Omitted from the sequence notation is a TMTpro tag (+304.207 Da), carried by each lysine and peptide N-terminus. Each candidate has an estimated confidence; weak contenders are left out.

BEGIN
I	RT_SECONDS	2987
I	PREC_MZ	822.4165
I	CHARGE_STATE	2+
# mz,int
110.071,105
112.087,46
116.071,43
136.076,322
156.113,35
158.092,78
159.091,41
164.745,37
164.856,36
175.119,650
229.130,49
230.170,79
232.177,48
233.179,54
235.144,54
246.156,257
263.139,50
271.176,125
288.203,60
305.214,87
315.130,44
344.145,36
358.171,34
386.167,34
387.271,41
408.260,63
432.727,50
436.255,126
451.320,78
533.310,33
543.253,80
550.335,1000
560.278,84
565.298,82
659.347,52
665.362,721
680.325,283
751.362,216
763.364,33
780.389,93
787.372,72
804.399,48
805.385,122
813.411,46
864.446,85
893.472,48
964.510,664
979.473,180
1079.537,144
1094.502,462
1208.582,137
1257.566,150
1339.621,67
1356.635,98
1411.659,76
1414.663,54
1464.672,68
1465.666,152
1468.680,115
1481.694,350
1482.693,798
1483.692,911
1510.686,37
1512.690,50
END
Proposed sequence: MEDALDN[+0.9840]YVIR
Confidence: near certain
Other possibilities: nothing close
Modified residues: deamidation on N7
Precursor mass error: -0.8 ppm
Backbone bonds with an ion: 10 of 10
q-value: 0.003
From protein: Propionyl-CoA carboxylase alpha chain, mitochondrial (Pcca, Q91ZA3)
Protein's organism: Mus musculus
Residues the ladder does not order: none
Annotated peaks: 550.335: y4, 665.362: y5, 964.510: y8, 175.119: y1, 1094.502: b7, 136.076: imm(Y), 680.325: b3, 751.362: b4, 979.473: b6, 1257.566: b8, 1079.537: y9, 1208.582: y10, 436.255: b1, 271.176: y2-NH3, 1356.635: b9, 780.389: y6, 305.214: tag ion, 864.446: b5, 565.298: b2, 158.092: y1-NH3, 408.260: a1, 288.203: y2, 235.144: internal-YV-CO, 263.139: internal-YV, 893.472: y7, 813.411: prec-H2O 2+, 112.087: imm(R-NH3), 387.271: y3, 344.145: internal-LDN[+0.9840], 763.364: y6-NH3, 533.310: y4-NH3

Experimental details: Material from Mus musculus was analysed. Sample details: extract: streptavidin-enriched biotinylated proteins; fraction: fraction 3. Enzyme: trypsin. The method of fragmentation was HCD.